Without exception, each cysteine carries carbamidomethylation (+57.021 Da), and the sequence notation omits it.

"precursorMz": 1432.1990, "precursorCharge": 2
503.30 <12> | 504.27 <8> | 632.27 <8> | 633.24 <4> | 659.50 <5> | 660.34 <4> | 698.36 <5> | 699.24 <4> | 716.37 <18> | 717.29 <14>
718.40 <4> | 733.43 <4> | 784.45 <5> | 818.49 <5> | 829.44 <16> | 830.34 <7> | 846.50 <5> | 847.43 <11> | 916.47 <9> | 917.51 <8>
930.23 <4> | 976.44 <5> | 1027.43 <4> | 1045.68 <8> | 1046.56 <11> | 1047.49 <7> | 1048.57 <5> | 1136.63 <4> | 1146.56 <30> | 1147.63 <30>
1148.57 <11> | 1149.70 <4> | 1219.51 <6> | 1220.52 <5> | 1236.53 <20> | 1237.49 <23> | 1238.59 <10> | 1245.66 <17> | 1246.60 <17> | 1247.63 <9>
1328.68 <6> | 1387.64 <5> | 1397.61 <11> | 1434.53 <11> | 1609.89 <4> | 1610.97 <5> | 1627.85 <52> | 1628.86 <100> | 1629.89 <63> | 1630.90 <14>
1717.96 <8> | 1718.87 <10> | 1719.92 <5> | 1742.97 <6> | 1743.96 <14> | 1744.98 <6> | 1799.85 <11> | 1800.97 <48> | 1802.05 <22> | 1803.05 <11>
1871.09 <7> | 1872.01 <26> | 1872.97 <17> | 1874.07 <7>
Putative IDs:
- TPEYNQIFAGDPVWVTESLGGVGVDGR - 0.99
Elemental formula: C128H191N33O42 | Precursor error: +0.4 ppm | Share of listed intensity explained: 43% | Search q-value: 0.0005 | Observed mass: 2862.383 Da
What each peak is:
503.30 → y5
659.50 → y7
716.37 → y8
829.44 → y9
916.47 → y10
1045.68 → y11
1146.56 → y12
1245.66 → y13
1627.85 → y16
1742.97 → y17
1799.85 → y18
733.43 → b6
846.50 → b7
1236.53 → b11
1717.96 → b15
698.36 → y8-18
1027.43 → y11-18
1609.89 → y16-18
976.44 → b8-17
1046.56 → b9-18
1219.51 → b11-17
1800.97 → b16-18
818.49 → a7
830.34 → y9+i
1220.52 → b11-17+i
1246.60 → y13+i
1718.87 → b15+i
1802.05 → b16-18+i

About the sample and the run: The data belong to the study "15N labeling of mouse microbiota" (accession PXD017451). The sample: organism: Mus musculus gut microbiota; material: stool; treatment: 15N-labelled diet; mixture: labelled sample plus unlabelled day 0 reference. Proteolysis: trypsin. The instrument in this experiment was LTQ Orbitrap Elite; ions were fragmented by CID. MS2 resolution: low (0.5 m/z tolerance).